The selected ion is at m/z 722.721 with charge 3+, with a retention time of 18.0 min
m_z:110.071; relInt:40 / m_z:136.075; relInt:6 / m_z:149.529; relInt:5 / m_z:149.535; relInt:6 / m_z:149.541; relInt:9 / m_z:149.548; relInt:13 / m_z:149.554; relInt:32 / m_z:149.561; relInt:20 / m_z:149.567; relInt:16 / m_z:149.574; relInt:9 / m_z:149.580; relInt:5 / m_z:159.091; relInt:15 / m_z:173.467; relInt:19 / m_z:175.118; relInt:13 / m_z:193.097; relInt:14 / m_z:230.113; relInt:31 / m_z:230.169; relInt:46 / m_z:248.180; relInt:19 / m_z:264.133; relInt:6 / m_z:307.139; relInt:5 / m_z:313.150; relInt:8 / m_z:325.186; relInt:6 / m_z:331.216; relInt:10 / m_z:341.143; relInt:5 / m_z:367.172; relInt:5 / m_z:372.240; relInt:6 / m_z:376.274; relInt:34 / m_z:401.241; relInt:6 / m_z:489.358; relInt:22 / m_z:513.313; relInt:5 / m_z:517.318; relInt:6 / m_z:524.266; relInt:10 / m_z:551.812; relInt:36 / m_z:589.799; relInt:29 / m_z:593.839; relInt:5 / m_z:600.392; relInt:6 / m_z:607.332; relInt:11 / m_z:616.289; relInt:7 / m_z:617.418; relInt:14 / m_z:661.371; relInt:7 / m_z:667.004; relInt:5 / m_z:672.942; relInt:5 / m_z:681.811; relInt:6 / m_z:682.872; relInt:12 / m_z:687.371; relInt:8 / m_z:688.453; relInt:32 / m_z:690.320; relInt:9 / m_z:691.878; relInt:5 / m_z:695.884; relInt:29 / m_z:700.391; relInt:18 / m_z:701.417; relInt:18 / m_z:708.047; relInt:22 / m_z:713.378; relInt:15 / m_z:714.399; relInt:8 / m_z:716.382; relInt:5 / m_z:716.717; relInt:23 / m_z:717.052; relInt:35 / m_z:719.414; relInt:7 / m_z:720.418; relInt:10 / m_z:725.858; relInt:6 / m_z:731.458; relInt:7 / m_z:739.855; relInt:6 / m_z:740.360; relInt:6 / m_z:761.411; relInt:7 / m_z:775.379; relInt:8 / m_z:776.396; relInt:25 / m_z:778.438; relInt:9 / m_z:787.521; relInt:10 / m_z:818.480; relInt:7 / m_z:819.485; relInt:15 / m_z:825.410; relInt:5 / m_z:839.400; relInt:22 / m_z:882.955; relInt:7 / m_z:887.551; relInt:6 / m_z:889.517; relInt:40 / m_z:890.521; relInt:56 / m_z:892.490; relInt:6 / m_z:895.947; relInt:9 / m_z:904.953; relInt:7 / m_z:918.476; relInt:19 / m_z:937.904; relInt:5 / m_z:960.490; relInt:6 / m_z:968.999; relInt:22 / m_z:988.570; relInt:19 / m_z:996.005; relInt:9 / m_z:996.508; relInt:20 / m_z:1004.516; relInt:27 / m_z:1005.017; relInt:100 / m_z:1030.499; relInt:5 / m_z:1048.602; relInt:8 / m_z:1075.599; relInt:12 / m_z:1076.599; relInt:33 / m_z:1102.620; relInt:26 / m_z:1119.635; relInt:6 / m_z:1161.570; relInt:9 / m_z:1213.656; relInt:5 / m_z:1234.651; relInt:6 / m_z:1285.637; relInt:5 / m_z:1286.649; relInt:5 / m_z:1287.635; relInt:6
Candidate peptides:
1. [TMT6plex]-TASTADRDNW[Dioxidation]VAQLK[TMT6plex]	90%
Mods: a TMT 6/10/11-plex tag on the N-terminus, dioxidation on W10 and a TMT 6/10/11-plex tag on K15 | Elemental formula: C87[13C]8H154N24[15N]2O31 | Backbone bonds with an ion: 12 of 14 | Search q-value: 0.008 | Taxon: Chaetomium thermophilum | Measured neutral mass: 2165.141 Da
Fragment annotation:
230.169,cleaved tag
551.812,y7-NH3++
717.052,prec-NH3+++
376.274,y1
688.453,y4
695.884,y9++
776.396,b6
716.717,prec-H2O+++
489.358,y2
839.400,b13++
918.476,y14++
988.570,y6-NH3
159.091,imm W
617.418,y3
787.521,y5
524.266,b8++
331.216,b1
690.320,b10++
1161.570,b9
895.947,b14++
687.371,y9-NH3++
775.379,b12++
882.955,y13++
661.371,b5
740.360,b11++ isotope
1234.651,y8
739.855,b11++
681.811,b10-NH3++
1119.635,y7
600.392,y3-NH3
1030.499,b8-NH3

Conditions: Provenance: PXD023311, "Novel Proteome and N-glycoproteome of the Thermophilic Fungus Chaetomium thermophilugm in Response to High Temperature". The sample analysed here came from Thermochaetoides thermophila. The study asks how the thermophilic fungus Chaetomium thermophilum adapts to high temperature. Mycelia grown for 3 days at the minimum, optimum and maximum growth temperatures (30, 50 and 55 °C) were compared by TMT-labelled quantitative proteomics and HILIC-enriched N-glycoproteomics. Conditions of this sample: strain: CGMCC 3.17990; material: mycelium; medium: CCM medium; time: 3 days growth; temperature: 30, 50 and 55 °C mixed in one TMT set; fraction: 9. The digesting enzyme was trypsin. Instrument and fragmentation method: Q Exactive Plus, HCD.